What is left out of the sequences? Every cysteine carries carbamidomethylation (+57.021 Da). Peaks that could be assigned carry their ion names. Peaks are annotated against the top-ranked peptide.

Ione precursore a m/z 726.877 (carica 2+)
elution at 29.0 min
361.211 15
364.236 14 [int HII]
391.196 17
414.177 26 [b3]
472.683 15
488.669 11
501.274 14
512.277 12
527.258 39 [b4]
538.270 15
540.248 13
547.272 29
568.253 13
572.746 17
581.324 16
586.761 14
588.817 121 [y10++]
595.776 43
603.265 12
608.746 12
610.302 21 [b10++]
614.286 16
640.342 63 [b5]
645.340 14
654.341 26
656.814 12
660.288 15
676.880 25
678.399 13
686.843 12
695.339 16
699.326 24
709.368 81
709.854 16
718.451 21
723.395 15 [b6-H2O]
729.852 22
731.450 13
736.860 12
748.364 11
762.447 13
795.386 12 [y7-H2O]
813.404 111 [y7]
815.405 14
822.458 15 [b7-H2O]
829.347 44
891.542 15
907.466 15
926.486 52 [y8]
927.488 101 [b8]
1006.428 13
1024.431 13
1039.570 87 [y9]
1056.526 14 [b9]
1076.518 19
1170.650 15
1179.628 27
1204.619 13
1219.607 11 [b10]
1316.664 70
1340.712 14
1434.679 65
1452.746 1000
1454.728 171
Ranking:
1. FEHIITVSEYSK - near certain, 99%
Modifications: none
Chemical formula: C67H101N15O21
Matched intensity: 25%
Backbone bonds with an ion: 7 of 11
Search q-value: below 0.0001
Protein match: Candidate alpha-glycosyltransferase Glycosyltransferase family 4 (Fjoh_0340, A5FN35)
Residues: 137-148
Organism: Flavobacterium johnsoniae
Residues whose order the peaks leave open: F1-E2, T6-S8, S11-K12

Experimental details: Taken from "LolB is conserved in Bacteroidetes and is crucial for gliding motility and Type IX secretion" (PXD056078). Taxonomy: Flavobacterium johnsoniae. Proteins were proteolysed with trypsin. Instrument used: timsTOF Pro.